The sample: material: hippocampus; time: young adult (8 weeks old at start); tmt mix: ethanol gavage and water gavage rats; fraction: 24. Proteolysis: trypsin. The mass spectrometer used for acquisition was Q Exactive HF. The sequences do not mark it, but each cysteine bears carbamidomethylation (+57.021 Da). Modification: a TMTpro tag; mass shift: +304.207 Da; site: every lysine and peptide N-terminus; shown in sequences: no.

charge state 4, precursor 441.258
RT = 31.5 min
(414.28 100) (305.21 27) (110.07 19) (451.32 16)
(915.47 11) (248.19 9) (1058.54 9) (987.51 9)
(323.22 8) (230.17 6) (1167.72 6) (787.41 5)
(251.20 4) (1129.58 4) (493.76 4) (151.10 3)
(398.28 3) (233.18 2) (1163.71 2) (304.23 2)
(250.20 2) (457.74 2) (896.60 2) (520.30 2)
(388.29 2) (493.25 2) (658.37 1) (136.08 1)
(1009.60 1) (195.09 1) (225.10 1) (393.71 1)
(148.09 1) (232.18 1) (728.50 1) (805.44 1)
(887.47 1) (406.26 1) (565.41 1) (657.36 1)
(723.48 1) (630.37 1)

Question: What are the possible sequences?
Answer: GASHEQAAAALK
Confidence in the match: 0.99
Not ruled out: none found

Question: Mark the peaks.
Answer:
m/z 451.32: y_1
m/z 520.30: b_3
m/z 657.36: b_4
m/z 393.71: b_5 2+
m/z 457.74: b_6 2+
m/z 493.25: b_7 2+
m/z 110.07: imm H
m/z 305.21: intact tag

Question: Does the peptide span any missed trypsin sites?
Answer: Zero missed sites.

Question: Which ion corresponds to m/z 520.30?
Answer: The ion at m/z 520.30 is b_3, corresponding to the first 3 residues (GAS), charge 1+.

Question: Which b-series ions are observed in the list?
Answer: b3, b4, b5, b6 and b7.

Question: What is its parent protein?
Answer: Disks large homolog 2 (Dlg2, Q63622), residues 477 to 488.